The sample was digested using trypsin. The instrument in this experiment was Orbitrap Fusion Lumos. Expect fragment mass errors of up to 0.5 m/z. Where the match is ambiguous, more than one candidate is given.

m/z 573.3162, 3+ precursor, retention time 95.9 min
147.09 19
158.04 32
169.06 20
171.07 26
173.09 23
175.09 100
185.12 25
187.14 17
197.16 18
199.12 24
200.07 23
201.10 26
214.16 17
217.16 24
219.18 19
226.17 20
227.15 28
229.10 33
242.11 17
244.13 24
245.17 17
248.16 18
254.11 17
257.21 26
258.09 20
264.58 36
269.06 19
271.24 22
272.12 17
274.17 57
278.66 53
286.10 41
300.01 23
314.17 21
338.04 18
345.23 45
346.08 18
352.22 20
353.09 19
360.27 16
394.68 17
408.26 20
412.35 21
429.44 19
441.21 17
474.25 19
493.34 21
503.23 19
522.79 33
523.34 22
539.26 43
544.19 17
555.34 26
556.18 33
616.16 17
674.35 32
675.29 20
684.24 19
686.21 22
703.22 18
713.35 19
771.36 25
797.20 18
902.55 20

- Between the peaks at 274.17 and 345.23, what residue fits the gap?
  The distance between the peaks is 71.06, which fits the residue mass of alanine (A), 71.04.

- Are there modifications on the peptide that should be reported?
  No, none to report.

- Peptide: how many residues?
  15 amino acid residues.

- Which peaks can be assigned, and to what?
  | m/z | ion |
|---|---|
| 158.04 | y1-NH3 |
| 173.09 | y3++ |
| 175.09 | y1 |
| 214.16 | b4++ |
| 274.17 | y2 |
| 278.66 | b5++ |
| 345.23 | y3 |
| 352.22 | b3-H2O or b6++ |
| 474.25 | y4 |
| 522.79 | b9++ |
| 539.26 | b5-NH3 |
| 555.34 | y5-H2O |
| 556.18 | b5 |
| 674.35 | y6 |
| 703.22 | y13++ or b6 |
| 902.55 | y8 |

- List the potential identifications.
  RRGGEFIIDTVEAVR
P(correct): 99%

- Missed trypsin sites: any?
  Count: 2. Location: after R1 and R2.

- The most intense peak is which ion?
  m/z: 175.09 | Ion: y1 | Description: the last residue (R), charge 1+